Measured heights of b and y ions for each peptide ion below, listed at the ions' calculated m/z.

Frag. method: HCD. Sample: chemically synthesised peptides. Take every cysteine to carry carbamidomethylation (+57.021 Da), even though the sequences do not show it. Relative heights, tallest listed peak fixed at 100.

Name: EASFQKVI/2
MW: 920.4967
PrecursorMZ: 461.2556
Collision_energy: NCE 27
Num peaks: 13
132.102 100 y1
201.087 27 b2
231.170 21 y2
317.700 15 y5++
359.265 45 y3
361.216 11 y6++
487.324 38 y4
563.246 7 b5
634.392 20 y5
691.341 9 b6
721.424 47 y6
790.409 31 b7
792.461 7 y7

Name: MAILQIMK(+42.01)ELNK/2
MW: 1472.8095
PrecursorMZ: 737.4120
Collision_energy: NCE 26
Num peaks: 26
147.113 8 y1
203.085 58 b2
261.156 24 y2
316.169 99 b3
374.240 12 y3
429.253 31 b4
486.274 3 b8++
503.282 21 y4
523.289 7 y8++
557.312 29 b5
579.831 15 y9++
636.373 11 y10++
670.396 24 b6
671.892 2 y11++
673.388 36 y5
801.436 6 b7
804.428 90 y6
917.512 96 y7
971.542 8 b8
1045.571 100 y8
1100.584 12 b9
1158.655 76 y9
1213.668 6 b10
1271.739 14 y10
1327.711 2 b11
1342.776 5 y11

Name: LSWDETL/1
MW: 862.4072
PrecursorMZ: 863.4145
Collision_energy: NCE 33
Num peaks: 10
132.102 27 y1
201.123 69 b2
233.150 72 y2
362.192 11 y3
387.203 13 b3
477.219 8 y4
502.230 100 b4
631.272 24 b5
663.298 15 y5
732.320 25 b6

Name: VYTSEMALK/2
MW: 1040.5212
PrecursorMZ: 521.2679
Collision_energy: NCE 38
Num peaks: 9
147.113 100 y1
260.197 36 y2
263.139 19 b2
331.234 25 y3
462.274 25 y4
591.317 14 y5
678.349 29 y6
779.397 65 y7
942.460 10 y8

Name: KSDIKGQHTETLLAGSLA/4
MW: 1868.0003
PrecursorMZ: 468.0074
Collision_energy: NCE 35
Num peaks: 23
203.139 22 y2
216.134 2 b2
331.161 9 b3
375.528 1 b10+++
409.211 5 b11+++
444.245 6 b4
446.905 6 b12+++
447.743 2 b8++
484.600 2 b13+++
498.267 4 b9++
508.279 2 b14+++
527.286 2 b15+++
556.297 2 b16+++
562.788 7 b10++
572.340 4 b5
613.312 41 b11++
669.854 100 b12++
713.388 3 y14++
726.396 50 b13++
761.915 9 b14++
790.426 16 b15++
894.479 2 b8
995.527 1 b9

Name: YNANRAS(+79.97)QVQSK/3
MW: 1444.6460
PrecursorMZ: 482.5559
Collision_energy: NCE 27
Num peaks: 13
147.113 4 y1
234.145 10 y2
278.114 25 b2
310.151 1 b5++
349.151 3 b3
362.203 7 y3
461.272 7 y4
492.237 5 y8++
549.259 15 y9++
584.777 100 y10++
589.330 4 y5
641.799 74 y11++
756.329 2 y6